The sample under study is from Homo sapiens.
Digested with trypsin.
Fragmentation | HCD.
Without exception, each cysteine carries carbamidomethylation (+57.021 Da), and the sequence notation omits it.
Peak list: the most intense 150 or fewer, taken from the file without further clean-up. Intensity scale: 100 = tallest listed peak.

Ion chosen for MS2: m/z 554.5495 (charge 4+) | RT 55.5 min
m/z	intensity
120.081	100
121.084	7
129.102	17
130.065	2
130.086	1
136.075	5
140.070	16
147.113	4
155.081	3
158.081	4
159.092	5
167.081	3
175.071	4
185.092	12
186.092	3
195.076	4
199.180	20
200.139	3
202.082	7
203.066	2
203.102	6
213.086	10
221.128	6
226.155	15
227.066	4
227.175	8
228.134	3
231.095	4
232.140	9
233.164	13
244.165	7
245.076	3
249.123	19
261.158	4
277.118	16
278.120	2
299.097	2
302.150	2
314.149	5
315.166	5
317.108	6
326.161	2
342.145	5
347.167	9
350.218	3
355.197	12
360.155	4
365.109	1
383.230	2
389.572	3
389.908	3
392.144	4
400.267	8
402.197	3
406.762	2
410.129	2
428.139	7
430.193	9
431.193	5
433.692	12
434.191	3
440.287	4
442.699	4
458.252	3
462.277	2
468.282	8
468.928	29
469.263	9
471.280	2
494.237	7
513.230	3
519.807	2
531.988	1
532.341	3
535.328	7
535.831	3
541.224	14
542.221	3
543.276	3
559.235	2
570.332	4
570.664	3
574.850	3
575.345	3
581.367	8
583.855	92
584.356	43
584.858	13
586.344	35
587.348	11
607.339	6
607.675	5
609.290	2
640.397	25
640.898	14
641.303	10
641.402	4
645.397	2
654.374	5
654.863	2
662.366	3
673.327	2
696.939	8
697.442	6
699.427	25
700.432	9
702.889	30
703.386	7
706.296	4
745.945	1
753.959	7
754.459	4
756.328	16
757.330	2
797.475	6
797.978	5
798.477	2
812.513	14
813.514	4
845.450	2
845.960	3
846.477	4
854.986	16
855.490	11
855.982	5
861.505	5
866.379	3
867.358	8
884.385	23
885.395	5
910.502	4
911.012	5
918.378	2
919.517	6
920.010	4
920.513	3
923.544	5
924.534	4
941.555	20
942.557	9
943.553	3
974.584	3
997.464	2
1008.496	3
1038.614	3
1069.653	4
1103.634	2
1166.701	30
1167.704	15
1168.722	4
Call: ETFEDSNLIPKEILWRPK [firm, 99%]
Elemental formula: C102H159N25O30
Intensity explained: 68%
Bond coverage: 16 of 17
Source protein: Asparagine synthetase [glutamine-hydrolyzing] (ASNS, P08243)
Residues the ladder does not order: E1-T2
Peak identities: 120.081 imm. F, 583.855 y9++, 584.356 y9++ M+1, 586.344 y4+, 1166.701 y9+, 699.427 y5+, 640.397 y10++, 199.180 LI-CO internal, 941.555 y7+, 249.123 TF internal, 129.102 y1-H2O+, 277.118 FE internal, 854.986 y14++, 226.155 y2-H2O+, 1167.704 y9+ M+1, 640.898 y10++ M+1, 812.513 y6+, 584.858 y9++ M+2, 355.197 PKE internal, 855.490 y14++ M+1, 587.348 y4+ M+1, 213.086 b2-H2O+, 942.557 y7+ M+1, 700.432 y5+ M+1, 430.193 DSNL internal, 696.939 y11++, 468.282 IPKE internal, 227.175 LI internal, 400.267 y3+, 581.367 PKEIL internal, 535.328 y8++, 202.082 SN internal, 244.165 y2+, 753.959 y12++, 121.084 imm. F M+1, 919.517 y15++, 221.128 TF-CO internal, 697.442 y11++ M+1, 317.108 DSN internal, 203.102 a2+, 797.475 y13++, 431.193 DSNL internal M+1, 315.166 SNL internal, 911.012 y15-H2O++ M+1, 923.544 y7-H2O+, 159.092 imm. W, 797.978 y13++ M+1, 227.066 ED-H2O internal, 813.514 y6+ M+1, 754.459 y12++ M+1, 175.071 DS-CO internal, 1069.653 y8+, 360.155 b3-H2O+, 231.095 b2+, 392.144 FED internal, 641.402 y10++ M+2, 846.477 y14-NH3++, 147.113 y1+, 570.332 y14+++, 910.502 y15-H2O++, 924.534 y7-NH3+, 575.345 y9-NH3++, 389.572 y9+++, 350.218 y5++, 228.134 NL internal, 200.139 NL-CO internal, 570.664 y14+++ M+1, 662.366 y16+++, 535.831 y8++ M+1, 574.850 y9-H2O++, 389.908 y9+++ M+1, 943.553 y7+ M+2, 245.076 ED internal, 918.378 b8-H2O+, 798.477 y13++ M+2, 471.280 y7++, 203.066 DS internal, 462.277 y7-H2O++, 299.097 DSN-H2O internal, 278.120 FE internal M+1, 406.762 y6++, 130.086 y1-NH3+, 531.988 y13+++